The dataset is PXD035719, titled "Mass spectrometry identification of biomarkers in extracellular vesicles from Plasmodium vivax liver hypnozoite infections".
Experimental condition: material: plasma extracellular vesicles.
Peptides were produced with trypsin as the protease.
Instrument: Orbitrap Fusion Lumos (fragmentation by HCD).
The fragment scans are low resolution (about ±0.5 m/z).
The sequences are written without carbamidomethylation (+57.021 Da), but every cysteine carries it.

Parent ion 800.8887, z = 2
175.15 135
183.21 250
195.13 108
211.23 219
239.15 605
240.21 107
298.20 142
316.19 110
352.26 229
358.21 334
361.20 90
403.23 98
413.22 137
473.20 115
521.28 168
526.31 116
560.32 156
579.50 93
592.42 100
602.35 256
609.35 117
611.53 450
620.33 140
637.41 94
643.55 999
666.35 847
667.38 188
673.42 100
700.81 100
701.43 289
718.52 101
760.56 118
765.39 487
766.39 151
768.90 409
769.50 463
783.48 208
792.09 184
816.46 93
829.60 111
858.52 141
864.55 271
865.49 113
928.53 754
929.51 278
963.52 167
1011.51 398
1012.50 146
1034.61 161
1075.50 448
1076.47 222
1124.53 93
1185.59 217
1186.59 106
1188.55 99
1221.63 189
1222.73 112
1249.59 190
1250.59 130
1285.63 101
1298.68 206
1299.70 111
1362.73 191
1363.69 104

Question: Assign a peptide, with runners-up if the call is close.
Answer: ISDPLM[Oxidation]YVGTM[Oxidation]SVR, probability 99%

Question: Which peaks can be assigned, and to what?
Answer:
y1 175.15
b2-H2O 183.21
b3-H2O 298.20
b3 316.19
y3 361.20
b4 413.22
b5 526.31
y5 609.35
y11 2+ 643.55
y6 666.35
y6 iso1 667.38
b6 673.42
y12 2+ 700.81
y7 765.39
y7 iso1 766.39
precursor-H2O 2+ 792.09
y8 928.53
y8 iso1 929.51
y9 1075.50
y9 iso1 1076.47
y10 1188.55
y11 1285.63

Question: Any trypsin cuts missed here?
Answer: There are none.

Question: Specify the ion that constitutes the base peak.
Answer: Ion y11 2+ is the peak at m/z 643.55: the last 11 residues (PLMYVGTMSVR), charge 2+.

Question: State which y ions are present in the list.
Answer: y1, y3, y5, y6, y7, y8, y9, y10, y11 and y12.

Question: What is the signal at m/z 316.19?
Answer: m/z 316.19 is due to b3, that is, the first 3 residues (ISD), charge 1+.